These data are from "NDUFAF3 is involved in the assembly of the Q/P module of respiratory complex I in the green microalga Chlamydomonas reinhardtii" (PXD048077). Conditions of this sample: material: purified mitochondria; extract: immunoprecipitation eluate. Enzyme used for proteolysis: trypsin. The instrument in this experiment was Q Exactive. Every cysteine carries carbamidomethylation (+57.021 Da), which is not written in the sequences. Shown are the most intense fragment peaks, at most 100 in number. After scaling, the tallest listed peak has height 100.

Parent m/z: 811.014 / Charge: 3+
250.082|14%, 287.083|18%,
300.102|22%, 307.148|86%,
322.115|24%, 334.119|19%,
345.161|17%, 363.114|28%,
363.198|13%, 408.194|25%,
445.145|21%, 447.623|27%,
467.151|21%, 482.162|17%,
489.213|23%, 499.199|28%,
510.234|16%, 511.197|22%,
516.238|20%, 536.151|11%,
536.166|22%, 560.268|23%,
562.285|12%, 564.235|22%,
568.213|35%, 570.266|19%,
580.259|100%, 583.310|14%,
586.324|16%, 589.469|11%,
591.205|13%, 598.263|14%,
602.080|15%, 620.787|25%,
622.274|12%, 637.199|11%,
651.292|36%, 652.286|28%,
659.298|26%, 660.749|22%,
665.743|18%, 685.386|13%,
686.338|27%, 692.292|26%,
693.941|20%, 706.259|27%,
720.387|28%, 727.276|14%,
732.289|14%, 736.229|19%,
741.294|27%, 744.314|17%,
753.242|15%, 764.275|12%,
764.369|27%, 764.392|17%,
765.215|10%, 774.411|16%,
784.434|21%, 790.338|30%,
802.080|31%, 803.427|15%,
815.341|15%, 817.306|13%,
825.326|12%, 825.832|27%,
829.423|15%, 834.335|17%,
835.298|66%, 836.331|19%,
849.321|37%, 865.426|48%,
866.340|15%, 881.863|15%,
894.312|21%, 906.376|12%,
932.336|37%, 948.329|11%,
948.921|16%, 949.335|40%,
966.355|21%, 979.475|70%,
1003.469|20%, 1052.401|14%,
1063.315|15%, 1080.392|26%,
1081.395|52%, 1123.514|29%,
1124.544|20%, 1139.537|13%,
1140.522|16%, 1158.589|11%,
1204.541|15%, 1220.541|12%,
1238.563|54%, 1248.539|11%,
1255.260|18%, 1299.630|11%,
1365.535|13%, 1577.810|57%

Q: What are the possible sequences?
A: EGICGSCAMNIDGSNTLACLCK
Confidence: secure

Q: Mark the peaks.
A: y4 at 580.259 | y2 at 307.148 | y8 at 979.475 | b8 at 835.298 | y11 at 1238.563 | y7 at 865.426 | y5 at 651.292 | y14-17^2+ at 790.338 | y10 at 1123.514 | internal-CAM at 363.114 | b5-18 at 499.199 | y6 at 764.369 | b10 at 1080.392 | b9 at 966.355 | internal-LAC at 345.161 | y17-18^2+ at 948.921 | a10 at 1052.401 | b8-18 at 817.306 | b13 at 1365.535 | b7 at 764.275 | y11-18 at 1220.541 | b9-18 at 948.329